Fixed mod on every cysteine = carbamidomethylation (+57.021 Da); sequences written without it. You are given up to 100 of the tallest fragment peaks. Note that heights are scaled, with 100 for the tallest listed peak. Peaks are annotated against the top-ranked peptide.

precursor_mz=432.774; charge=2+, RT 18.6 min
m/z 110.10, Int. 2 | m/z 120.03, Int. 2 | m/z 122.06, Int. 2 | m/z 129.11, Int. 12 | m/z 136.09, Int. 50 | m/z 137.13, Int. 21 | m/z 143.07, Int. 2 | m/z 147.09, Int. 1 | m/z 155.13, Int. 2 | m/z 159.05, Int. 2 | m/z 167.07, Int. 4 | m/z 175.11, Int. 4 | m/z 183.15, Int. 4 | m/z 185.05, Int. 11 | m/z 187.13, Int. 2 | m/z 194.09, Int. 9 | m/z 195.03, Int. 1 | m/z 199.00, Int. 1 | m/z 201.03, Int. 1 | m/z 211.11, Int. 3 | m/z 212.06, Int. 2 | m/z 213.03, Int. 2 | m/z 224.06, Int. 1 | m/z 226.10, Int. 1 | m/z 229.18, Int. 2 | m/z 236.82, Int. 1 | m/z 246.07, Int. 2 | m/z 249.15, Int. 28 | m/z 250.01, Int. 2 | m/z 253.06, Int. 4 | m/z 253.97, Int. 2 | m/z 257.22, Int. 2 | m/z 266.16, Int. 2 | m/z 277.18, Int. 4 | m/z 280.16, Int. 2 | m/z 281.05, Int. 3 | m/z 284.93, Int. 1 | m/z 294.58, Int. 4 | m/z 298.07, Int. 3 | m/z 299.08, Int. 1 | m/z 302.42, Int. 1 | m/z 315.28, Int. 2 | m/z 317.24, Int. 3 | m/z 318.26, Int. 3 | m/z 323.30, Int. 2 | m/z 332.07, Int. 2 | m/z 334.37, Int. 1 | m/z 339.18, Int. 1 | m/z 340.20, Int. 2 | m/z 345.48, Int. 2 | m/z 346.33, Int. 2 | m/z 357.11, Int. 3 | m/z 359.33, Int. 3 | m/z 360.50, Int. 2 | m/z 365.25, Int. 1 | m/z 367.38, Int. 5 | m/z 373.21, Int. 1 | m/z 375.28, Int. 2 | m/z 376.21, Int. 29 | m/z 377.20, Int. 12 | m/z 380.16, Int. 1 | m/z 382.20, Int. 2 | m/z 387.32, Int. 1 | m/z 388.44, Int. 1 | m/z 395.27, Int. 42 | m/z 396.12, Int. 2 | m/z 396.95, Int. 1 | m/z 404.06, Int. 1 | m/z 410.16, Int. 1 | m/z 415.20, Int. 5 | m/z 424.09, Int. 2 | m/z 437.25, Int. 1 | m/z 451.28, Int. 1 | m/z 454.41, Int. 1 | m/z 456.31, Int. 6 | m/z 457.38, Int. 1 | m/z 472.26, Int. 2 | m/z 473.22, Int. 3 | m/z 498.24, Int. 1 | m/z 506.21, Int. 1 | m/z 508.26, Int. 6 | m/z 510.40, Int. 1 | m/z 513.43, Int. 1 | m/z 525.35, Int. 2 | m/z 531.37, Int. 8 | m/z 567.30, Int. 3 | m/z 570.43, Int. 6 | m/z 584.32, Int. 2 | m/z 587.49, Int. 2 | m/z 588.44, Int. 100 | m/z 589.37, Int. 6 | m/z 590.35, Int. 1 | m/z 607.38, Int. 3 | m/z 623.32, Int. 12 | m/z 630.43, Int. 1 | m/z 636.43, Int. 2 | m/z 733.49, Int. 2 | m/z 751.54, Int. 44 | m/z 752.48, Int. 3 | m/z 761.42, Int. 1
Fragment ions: 136.09 is Y immonium, 185.05 is y_1, 249.15 is a_2, 266.16 is y_4^2, 277.18 is b_2, 376.21 is y_6^2, 395.27 is y_3, 396.12 is y_3+i, 531.37 is y_4, 567.30 is b_5, 570.43 is y_5-H2O, 588.44 is y_5, 589.37 is y_5+i, 733.49 is y_6-H2O, 751.54 is y_6, 752.48 is y_6+i
Suggested sequence: LYGK(+8)PIR(+10) (0.99)
Intensity explained: 60%
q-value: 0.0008
Protein's organism: Homo sapiens
Observed mass: 863.533 Da
Order taken from the database: none

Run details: Taxon: Homo sapiens. Experimental condition: strain: HEK293 Flp-In T-REx; material: whole cell lysate; medium: SILAC DMEM high glucose with 10% dialyzed FBS; time: 72 h after siRNA transfection; silac mix: TRABD siRNA versus non-targeting siRNA. Proteins were cut into peptides with trypsin. The fragmentation method was HCD, and the measurements were made on Orbitrap Ascend. Fragment tolerance: 0.5 m/z.